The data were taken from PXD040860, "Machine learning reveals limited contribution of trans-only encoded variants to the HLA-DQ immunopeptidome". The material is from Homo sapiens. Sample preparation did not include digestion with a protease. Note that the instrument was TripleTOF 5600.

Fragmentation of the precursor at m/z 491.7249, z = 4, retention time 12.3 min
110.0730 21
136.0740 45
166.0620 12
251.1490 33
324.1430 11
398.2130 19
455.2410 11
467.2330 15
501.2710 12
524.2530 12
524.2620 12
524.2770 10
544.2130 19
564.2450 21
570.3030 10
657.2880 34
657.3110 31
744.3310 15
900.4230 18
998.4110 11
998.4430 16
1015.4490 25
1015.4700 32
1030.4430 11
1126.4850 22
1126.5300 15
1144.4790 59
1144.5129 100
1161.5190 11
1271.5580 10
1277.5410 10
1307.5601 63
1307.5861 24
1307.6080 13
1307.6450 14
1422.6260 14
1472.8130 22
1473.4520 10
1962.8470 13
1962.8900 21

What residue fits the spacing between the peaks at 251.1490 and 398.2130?
The spacing comes out at 147.0640. That corresponds to phenylalanine (F), residue mass 147.0684.

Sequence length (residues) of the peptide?
Its length is 15 residues.

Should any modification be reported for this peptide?
No, nothing to report.

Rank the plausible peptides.
IHFGSDYEDRYYREN (0.99)

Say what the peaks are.
110.0730  H immonium
136.0740  Y immonium
251.1490  b(2)
398.2130  b(3)
455.2410  b(4)
524.2620  b(5)-H2O
564.2450  y(4)-NH3
657.2880  b(6)
744.3310  y(5)
900.4230  y(6)
998.4430  y(7)-NH3
1015.4490  y(7)
1126.4850  y(8)-H2O
1144.5129  y(8)
1307.5601  y(9)

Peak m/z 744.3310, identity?
Ion y(5) is the peak at m/z 744.3310: the last 5 residues (YYREN), charge 1+.